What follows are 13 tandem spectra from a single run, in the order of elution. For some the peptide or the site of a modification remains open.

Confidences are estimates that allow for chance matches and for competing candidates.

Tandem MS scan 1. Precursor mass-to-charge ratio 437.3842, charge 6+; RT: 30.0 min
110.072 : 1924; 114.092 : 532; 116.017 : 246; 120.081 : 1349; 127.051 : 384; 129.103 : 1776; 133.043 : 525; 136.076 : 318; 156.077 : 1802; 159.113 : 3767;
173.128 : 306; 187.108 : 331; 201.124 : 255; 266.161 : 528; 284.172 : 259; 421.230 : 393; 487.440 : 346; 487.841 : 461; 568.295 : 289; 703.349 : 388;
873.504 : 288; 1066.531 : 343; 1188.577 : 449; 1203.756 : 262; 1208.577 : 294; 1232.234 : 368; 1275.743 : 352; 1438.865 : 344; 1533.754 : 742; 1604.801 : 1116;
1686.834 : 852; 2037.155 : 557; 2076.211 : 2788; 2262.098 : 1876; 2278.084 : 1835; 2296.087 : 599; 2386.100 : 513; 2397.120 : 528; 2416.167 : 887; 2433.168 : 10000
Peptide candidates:
1) SVGNMRKC[Carbamidomethyl]STSRLLEAC[Carbamidomethyl]TFHKH 0.90
Monoisotopic mass: 2618.2628 Da
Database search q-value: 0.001
Neutral mass: 2618.262 Da
Residues whose order the peaks leave open: S1-V2, M5-C8, S9-T18
Identified fragments:
156.077 → y1
284.172 → y2
421.230 → y3
568.295 → y4
1686.834 → y14
2262.098 → y18
1188.577 → y19 2+
2433.168 → y20
187.108 → b2
266.161 → y2-H2O
1208.577 → y20-NH3 2+
159.113 → a2
110.072 → imm. H
120.081 → imm. F
133.043 → imm. C(cam)

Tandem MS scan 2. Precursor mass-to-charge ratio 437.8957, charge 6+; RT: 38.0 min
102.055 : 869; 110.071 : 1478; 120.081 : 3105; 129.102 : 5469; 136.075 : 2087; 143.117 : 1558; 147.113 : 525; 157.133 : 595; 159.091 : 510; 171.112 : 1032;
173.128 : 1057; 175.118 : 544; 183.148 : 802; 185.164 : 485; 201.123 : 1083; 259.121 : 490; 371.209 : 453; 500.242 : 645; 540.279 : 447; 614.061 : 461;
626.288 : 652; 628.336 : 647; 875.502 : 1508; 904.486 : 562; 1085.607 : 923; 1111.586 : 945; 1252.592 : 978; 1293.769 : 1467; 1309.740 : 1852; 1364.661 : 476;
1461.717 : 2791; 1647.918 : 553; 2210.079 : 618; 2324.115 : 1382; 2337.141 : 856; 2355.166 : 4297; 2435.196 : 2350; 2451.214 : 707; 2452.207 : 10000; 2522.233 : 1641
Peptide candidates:
1) VAPSKAREYSKEGWEYLKEHSK 0.90
Monoisotopic mass: 2621.3238 Da
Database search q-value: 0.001
Neutral mass: 2621.331 Da
Residues whose order the peaks leave open: V1-A2, S4-E15, Y16-L17, H20-S21
Identified fragments:
147.113 → y1
371.209 → y3
500.242 → y4
628.336 → y5
904.486 → y7
2355.166 → y19
2452.207 → y20
171.112 → b2
129.102 → y1-H2O
2337.141 → y19-H2O
2435.196 → y20-NH3
143.117 → a2
102.055 → imm. E
110.071 → imm. H
136.075 → imm. Y
159.091 → imm. W

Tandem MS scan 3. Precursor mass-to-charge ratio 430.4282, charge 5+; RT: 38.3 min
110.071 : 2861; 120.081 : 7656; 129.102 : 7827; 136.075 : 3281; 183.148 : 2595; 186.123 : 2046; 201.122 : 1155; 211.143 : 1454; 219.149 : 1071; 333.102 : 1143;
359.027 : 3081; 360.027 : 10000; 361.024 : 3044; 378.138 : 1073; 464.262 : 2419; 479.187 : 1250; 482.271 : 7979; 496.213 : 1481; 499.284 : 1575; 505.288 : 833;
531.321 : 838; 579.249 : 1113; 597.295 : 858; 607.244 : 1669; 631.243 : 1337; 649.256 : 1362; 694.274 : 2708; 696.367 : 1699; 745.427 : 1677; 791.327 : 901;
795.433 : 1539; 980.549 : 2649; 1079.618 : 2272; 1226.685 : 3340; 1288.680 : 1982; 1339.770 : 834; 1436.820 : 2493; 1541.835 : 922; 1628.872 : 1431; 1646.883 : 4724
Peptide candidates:
1) EEHTQSPIFVGKVVDPTHK 0.99
Monoisotopic mass: 2147.1011 Da
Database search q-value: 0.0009
Neutral mass: 2147.105 Da
Residues whose order the peaks leave open: E1-S6, G11-K12, P16-K19
Identified fragments:
482.271 → y4
597.295 → y5
696.367 → y6
795.433 → y7
980.549 → y9
1079.618 → y10
1226.685 → y11
1339.770 → y12
1436.820 → y13
129.102 → y1-H2O
464.262 → y4-H2O
378.138 → b3-H2O
479.187 → b4-H2O
607.244 → b5-H2O
694.274 → b6-H2O
791.327 → b7-H2O
183.148 → internal-PI-CO
186.123 → internal-GK
211.143 → internal-PI
496.213 → internal-EHTQ
110.071 → imm. H
120.081 → imm. F

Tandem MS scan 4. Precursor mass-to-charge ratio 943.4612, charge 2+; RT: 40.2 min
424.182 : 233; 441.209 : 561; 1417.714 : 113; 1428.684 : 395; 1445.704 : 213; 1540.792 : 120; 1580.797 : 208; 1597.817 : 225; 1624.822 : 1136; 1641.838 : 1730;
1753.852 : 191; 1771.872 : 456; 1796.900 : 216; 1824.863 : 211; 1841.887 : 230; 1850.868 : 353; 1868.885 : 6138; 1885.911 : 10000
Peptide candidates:
1) [Acetyl]-SDTPASTFGGRRAVPPNN 0.60
Neutral mass: 1884.908 Da
Identified fragments:
441.209 → y4
1540.792 → y15
1641.838 → y16
1445.704 → b14
1753.852 → b17
424.182 → y4-NH3
1624.822 → y16-NH3
1428.684 → b14-NH3
1417.714 → a14
1885.911 → prec

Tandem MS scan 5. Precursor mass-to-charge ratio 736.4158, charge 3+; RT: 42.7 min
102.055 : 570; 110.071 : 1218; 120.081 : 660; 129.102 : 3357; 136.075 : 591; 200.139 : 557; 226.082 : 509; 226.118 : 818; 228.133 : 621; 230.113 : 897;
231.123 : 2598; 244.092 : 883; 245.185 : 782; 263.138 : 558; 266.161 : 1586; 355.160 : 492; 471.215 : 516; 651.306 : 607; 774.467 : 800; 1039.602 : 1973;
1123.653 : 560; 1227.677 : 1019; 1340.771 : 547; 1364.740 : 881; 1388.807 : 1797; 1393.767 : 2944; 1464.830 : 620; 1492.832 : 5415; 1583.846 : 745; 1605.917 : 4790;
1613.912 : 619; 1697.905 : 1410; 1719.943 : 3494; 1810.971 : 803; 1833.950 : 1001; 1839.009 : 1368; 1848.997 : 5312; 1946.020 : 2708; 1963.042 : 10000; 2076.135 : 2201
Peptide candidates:
1) KHPIKHQGLPQEVLNENLL 0.99
Monoisotopic mass: 2206.2222 Da
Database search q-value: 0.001
Neutral mass: 2206.226 Da
Residues whose order the peaks leave open: K1-H2, P3-L9, P10-E12
Identified fragments:
245.185 → y2
266.161 → b2
1039.602 → b9
1393.767 → b12
1492.832 → b13
1605.917 → b14
1719.943 → b15
1848.997 → b16
1963.042 → b17
2076.135 → b18
1946.020 → b17-NH3
1464.830 → a13
200.139 → internal-LN-CO
226.082 → internal-NE-H2O
226.118 → internal-PQ
228.133 → internal-LN
244.092 → internal-NE
355.160 → internal-PQE
471.215 → internal-LNEN
102.055 → imm. E
110.071 → imm. H

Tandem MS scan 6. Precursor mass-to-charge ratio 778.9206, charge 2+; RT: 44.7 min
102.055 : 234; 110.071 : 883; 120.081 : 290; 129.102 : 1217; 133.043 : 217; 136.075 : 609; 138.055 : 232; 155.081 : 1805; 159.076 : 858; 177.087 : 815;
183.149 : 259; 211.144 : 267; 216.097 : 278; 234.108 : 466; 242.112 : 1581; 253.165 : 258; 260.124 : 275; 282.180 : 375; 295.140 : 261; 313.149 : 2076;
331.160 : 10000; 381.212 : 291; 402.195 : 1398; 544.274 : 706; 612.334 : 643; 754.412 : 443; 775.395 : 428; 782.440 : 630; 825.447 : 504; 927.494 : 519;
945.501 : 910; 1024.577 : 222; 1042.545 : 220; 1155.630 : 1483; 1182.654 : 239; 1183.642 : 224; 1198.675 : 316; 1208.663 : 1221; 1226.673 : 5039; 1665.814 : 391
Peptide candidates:
1) AKTTPPSVYPLAPGSA 0.90
Monoisotopic mass: 1555.8246 Da
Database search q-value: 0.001
Neutral mass: 1555.827 Da
Residues whose order the peaks leave open: A1-V8, S15-A16
Identified fragments:
177.087 → y2
234.108 → y3
331.160 → y4
402.195 → y5
612.334 → y7
775.395 → y8
782.440 → b8
945.501 → b9
1042.545 → b10
1155.630 → b11
1226.673 → b12
159.076 → y2-H2O
216.097 → y3-H2O
313.149 → y4-H2O
927.494 → b9-H2O
1208.663 → b12-H2O
1198.675 → a12
155.081 → internal-PG
183.149 → internal-PL-CO
211.144 → internal-PL
242.112 → internal-PGS
282.180 → internal-PLA
381.212 → internal-PPSV
544.274 → internal-PPSVY
136.075 → imm. Y

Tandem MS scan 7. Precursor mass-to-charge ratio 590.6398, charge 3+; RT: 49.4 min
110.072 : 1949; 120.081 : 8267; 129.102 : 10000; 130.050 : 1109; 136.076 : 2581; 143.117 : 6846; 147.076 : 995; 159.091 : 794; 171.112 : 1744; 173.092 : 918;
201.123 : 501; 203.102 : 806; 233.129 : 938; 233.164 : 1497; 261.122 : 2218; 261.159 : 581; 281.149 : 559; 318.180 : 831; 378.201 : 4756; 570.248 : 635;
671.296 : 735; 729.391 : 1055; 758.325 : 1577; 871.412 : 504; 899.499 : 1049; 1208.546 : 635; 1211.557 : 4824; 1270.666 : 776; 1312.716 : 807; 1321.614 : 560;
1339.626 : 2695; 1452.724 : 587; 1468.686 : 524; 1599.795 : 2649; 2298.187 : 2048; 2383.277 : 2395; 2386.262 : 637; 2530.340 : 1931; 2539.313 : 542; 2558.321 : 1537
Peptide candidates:
1) GIFIKPGADLSTGHDEL 0.99
Monoisotopic mass: 1768.8996 Da
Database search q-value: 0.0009
Neutral mass: 1768.898 Da
Residues whose order the peaks leave open: G1-I2, I4-K5, P6-D9, G13-L17
Identified fragments:
570.248 → y5
671.296 → y6
758.325 → y7
871.412 → y8
1211.557 → y12
1452.724 → y14
1599.795 → y15
171.112 → b2
318.180 → b3
899.499 → b9
143.117 → a2
201.123 → internal-LS
233.164 → internal-IF-CO
261.159 → internal-IF
110.072 → imm. H
120.081 → imm. F

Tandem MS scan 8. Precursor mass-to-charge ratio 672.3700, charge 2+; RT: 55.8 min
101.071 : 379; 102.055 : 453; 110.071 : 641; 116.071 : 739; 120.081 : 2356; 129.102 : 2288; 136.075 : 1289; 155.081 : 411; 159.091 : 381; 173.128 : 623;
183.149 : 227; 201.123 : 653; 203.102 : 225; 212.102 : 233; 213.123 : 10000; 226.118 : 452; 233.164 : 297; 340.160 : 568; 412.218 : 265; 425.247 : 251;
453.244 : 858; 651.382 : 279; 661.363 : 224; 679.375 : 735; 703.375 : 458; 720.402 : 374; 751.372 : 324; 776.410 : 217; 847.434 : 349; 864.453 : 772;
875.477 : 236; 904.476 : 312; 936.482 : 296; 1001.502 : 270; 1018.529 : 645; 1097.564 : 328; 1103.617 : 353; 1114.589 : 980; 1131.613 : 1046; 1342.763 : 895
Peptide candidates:
1) GPIPNSLPQNIPP 0.99
Monoisotopic mass: 1342.7245 Da
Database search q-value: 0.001
Neutral mass: 1342.725 Da
Residues whose order the peaks leave open: G1-P2, I3-L7, P8-N10
Identified fragments:
116.071 → y1
213.123 → y2
155.081 → b2
679.375 → b7
1018.529 → b10
1131.613 → b11
661.363 → b7-H2O
1001.502 → b10-NH3
1114.589 → b11-NH3
651.382 → a7
1103.617 → a11
173.128 → internal-SL-CO
201.123 → internal-SL
212.102 → internal-PN
226.118 → internal-PQ
340.160 → internal-PQN
412.218 → internal-IPNS
453.244 → internal-LPQN
101.071 → imm. Q

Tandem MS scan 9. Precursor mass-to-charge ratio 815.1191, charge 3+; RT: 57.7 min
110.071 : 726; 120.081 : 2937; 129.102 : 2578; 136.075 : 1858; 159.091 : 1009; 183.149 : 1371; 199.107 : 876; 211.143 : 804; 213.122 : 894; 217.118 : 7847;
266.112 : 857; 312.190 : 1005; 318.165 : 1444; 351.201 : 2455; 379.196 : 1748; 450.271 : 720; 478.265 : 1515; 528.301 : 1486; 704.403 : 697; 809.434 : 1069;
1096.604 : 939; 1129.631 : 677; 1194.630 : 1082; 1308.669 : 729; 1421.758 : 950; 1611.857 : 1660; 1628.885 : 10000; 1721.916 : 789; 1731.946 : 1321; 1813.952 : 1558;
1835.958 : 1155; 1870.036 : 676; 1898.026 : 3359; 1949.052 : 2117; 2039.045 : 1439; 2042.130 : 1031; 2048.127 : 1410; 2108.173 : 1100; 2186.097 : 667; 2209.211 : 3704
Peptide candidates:
1) QGPIVLNPWDQVKRNAVPITPT 0.90
Monoisotopic mass: 2442.3383 Da
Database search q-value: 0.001
Neutral mass: 2442.335 Da
Residues whose order the peaks leave open: Q1-G2, P3-I4, P8-V17, P18-I19, P21-T22
Identified fragments:
217.118 → y2
318.165 → y3
528.301 → y5
1721.916 → y15
1835.958 → y16
1949.052 → y17
2048.127 → y18
1129.631 → y20 2+
199.107 → y2-H2O
1421.758 → y13-NH3
266.112 → b3-NH3
379.196 → b4-NH3
478.265 → b5-NH3
704.403 → b7-H2O
1898.026 → b17-H2O
2108.173 → b19-H2O
2209.211 → b20-H2O
809.434 → prec-NH3 3+
183.149 → internal-PI-CO
211.143 → internal-PI
312.190 → internal-PIT
159.091 → imm. W

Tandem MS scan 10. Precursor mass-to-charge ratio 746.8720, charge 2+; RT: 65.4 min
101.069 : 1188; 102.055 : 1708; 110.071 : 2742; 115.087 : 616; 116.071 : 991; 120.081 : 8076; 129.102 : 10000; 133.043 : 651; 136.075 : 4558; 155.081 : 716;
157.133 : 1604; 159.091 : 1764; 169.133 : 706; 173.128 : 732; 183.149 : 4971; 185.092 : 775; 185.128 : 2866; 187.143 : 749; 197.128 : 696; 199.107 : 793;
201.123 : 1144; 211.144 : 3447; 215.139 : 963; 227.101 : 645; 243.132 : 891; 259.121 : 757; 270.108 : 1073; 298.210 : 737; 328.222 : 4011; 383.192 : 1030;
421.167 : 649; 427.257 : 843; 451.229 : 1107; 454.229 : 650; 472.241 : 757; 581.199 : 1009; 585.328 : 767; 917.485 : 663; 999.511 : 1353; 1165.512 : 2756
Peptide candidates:
1) LAIESAC[Carbamidomethyl]TFGDPIV 0.90
Monoisotopic mass: 1491.7279 Da
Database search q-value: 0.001
Neutral mass: 1491.729 Da
Residues whose order the peaks leave open: L1-A2, S5-A6, C7-D11, P12-V14
Identified fragments:
328.222 → y3
185.128 → b2
298.210 → b3
427.257 → b4
585.328 → b6
1165.512 → b11
157.133 → a2
270.108 → internal-GDP
383.192 → internal-GDPI
102.055 → imm. E
120.081 → imm. F
133.043 → imm. C(cam)

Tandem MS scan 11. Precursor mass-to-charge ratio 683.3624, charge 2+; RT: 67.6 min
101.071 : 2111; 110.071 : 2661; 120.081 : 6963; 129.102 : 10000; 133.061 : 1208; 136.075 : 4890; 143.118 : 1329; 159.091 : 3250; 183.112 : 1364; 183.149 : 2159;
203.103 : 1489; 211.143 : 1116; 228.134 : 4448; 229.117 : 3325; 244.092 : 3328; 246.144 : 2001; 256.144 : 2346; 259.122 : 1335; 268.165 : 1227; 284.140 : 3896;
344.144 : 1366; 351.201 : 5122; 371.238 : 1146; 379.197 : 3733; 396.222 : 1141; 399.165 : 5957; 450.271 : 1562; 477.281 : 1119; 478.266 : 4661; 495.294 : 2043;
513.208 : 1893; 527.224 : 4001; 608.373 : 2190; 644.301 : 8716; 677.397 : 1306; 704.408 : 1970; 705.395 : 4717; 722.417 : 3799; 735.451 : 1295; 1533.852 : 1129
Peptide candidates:
1) QGPIVLNPWDQV 0.90
Monoisotopic mass: 1364.7089 Da
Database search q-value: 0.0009
Neutral mass: 1364.710 Da
Residues whose order the peaks leave open: Q1-I4, P8-D10, Q11-V12
Identified fragments:
246.144 → y2
644.301 → y5
396.222 → b4
495.294 → b5
608.373 → b6
722.417 → b7
228.134 → y2-H2O
229.117 → y2-NH3
344.144 → y3-NH3
379.197 → b4-NH3
477.281 → b5-H2O
478.266 → b5-NH3
704.408 → b7-H2O
705.395 → b7-NH3
101.071 → a1
268.165 → internal-GPI
399.165 → internal-PWD
513.208 → internal-NPWD
527.224 → internal-PWDQ
159.091 → imm. W

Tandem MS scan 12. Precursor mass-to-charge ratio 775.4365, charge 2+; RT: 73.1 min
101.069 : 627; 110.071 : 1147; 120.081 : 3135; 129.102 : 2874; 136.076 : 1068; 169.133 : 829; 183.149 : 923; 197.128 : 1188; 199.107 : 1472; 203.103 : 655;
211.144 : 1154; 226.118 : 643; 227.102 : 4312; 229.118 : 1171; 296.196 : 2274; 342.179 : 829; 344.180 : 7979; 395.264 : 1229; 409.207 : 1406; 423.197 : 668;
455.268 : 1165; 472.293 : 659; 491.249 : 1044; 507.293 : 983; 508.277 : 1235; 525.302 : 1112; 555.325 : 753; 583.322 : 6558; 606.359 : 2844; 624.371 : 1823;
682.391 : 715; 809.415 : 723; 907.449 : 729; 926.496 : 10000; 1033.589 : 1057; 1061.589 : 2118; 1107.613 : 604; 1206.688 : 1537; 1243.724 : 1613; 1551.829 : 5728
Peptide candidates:
1) QTPVVVPPFLQPEV 0.60
Neutral mass: 1548.858 Da
Identified fragments:
344.180 → y3
926.496 → y8
525.302 → b5
624.371 → b6
1206.688 → b11
229.118 → y2-H2O
1107.613 → y10-NH3
409.207 → b4-NH3
507.293 → b5-H2O
508.277 → b5-NH3
606.359 → b6-H2O
101.069 → a1
169.133 → internal-PV-CO
197.128 → internal-PV
199.107 → internal-TP
226.118 → internal-QP
227.102 → internal-PE
296.196 → internal-PVV
342.179 → internal-PPF
395.264 → internal-PVVV
455.268 → internal-PPFL
583.322 → internal-PPFLQ
120.081 → imm. F

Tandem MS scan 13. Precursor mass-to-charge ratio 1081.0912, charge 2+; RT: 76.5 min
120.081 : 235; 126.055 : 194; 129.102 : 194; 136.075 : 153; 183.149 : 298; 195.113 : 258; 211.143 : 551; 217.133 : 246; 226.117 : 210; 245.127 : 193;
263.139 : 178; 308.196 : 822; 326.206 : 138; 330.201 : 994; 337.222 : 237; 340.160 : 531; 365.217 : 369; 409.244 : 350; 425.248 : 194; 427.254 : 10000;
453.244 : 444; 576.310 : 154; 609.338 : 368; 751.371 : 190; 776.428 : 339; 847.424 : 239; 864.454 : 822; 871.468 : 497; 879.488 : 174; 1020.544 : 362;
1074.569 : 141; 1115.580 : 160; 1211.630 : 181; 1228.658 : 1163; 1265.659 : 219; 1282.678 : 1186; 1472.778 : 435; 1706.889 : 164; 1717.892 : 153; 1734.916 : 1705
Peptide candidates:
1) VYPFPGPIPNSLPQNIPPLT 0.90
Monoisotopic mass: 2160.1619 Da
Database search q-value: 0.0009
Neutral mass: 2160.168 Da
Residues whose order the peaks leave open: V1-Y2, P3-I8, P9-L12, P13-I16, P18-T20
Identified fragments:
330.201 → y3
427.254 → y4
879.488 → y8
263.139 → b2
871.468 → b8
1282.678 → b12
1734.916 → b16
409.244 → y4-H2O
245.127 → b2-H2O
1265.659 → b12-NH3
1717.892 → b16-NH3
183.149 → internal-PI-CO
195.113 → internal-PP
211.143 → internal-PI
226.117 → internal-PQ
308.196 → internal-PIP
340.160 → internal-PQN
365.217 → internal-PGPI
453.244 → internal-LPQN
576.310 → internal-PGPIPN
609.338 → internal-PFPGPI
120.081 → imm. F
136.075 → imm. Y

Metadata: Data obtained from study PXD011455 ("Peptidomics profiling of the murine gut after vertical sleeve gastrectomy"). Source species: Mus musculus. Sample conditions: extract: 80% acetonitrile supernatant, HLB solid phase extraction, reduced and alkylated peptides. The peptides were analyzed without enzymatic digestion. Measurements were performed with Q Exactive as the instrument.